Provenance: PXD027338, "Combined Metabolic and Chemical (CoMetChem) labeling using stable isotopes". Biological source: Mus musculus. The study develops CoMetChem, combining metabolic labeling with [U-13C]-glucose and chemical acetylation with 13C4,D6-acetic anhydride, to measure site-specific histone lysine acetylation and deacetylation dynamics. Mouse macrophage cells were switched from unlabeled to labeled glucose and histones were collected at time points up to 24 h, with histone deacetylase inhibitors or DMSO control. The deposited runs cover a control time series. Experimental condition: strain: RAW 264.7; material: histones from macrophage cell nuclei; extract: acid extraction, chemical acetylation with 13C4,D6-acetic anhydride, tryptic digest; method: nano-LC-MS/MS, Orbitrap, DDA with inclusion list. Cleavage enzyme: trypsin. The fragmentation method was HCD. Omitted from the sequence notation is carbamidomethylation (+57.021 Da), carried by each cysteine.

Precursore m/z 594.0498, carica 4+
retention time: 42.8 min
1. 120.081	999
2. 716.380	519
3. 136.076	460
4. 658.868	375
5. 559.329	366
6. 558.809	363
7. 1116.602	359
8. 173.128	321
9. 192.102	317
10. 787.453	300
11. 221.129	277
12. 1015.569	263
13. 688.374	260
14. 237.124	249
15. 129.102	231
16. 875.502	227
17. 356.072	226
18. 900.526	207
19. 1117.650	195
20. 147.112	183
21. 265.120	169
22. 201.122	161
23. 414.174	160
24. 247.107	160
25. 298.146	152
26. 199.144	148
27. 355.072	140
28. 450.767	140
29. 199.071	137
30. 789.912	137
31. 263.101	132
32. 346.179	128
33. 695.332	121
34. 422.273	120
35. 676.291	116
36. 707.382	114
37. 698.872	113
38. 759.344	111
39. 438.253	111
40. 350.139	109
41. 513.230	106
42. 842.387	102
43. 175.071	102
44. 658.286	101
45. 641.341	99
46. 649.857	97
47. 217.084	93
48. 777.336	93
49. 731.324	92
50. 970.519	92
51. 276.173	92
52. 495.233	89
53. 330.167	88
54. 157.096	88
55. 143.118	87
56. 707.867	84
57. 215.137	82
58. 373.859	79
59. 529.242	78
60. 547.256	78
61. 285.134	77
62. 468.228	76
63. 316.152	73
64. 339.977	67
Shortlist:
1. YTVGGSETFDSLTDLVEHFKK [0.99]
Chemical formula: C107H161N25O36 | Intensity explained: 67% | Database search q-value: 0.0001 | Protein's organism: Mus musculus | Residues whose order the peaks leave open: Y1-T2, V3-T8, S11-L12, F19-K20
Ions assigned:
1. 120.081	999 [imm(F)]
2. 716.380	519 [y12^2+]
3. 136.076	460 [imm(Y)]
4. 658.868	375 [y11^2+]
5. 559.329	366 [y4]
6. 558.809	363 [y9^2+]
7. 1116.602	359 [y9]
8. 173.128	321 [internal TV-CO]
9. 192.102	317 [?]
10. 787.453	300 [y6]
11. 221.129	277 [?]
12. 1015.569	263 [y8]
13. 688.374	260 [y5]
14. 237.124	249 [a2]
15. 129.102	231 [y1-H2O]
16. 875.502	227 [?]
17. 356.072	226 [?]
18. 900.526	207 [y7]
19. 1117.650	195 [?]
20. 147.112	183 [y1]
21. 265.120	169 [b2]
22. 201.122	161 [internal TV]
23. 414.174	160 [internal EHF]
24. 247.107	160 [b2-H2O]
25. 298.146	152 [?]
26. 199.144	148 [?]
27. 355.072	140 [?]
28. 450.767	140 [y7^2+]
29. 199.071	137 [?]
30. 789.912	137 [y13^2+]
31. 263.101	132 [internal FD]
32. 346.179	128 [b3-H2O]
33. 695.332	121 [?]
34. 422.273	120 [y3]
35. 676.291	116 [b7-H2O]
36. 707.382	114 [y12-H2O^2+]
37. 698.872	113 [?]
38. 759.344	111 [?]
39. 438.253	111 [?]
40. 350.139	109 [?]
41. 513.230	106 [?]
42. 842.387	102 [?]
43. 175.071	102 [?]
44. 658.286	101 [?]
45. 641.341	99 [?]
46. 649.857	97 [y11-H2O^2+]
47. 217.084	93 [?]
48. 777.336	93 [b8-H2O]
49. 731.324	92 [?]
50. 970.519	92 [?]
51. 276.173	92 [?]
52. 495.233	89 [?]
53. 330.167	88 [internal LTD]
54. 157.096	88 [internal VG]
55. 143.118	87 [?]
56. 707.867	84 [y12-NH3^2+]
57. 215.137	82 [internal LT]
58. 373.859	79 [?]
59. 529.242	78 [?]
60. 547.256	78 [b6-H2O]
61. 285.134	77 [internal HF]
62. 468.228	76 [?]
63. 316.152	73 [internal DSL]
64. 339.977	67 [?]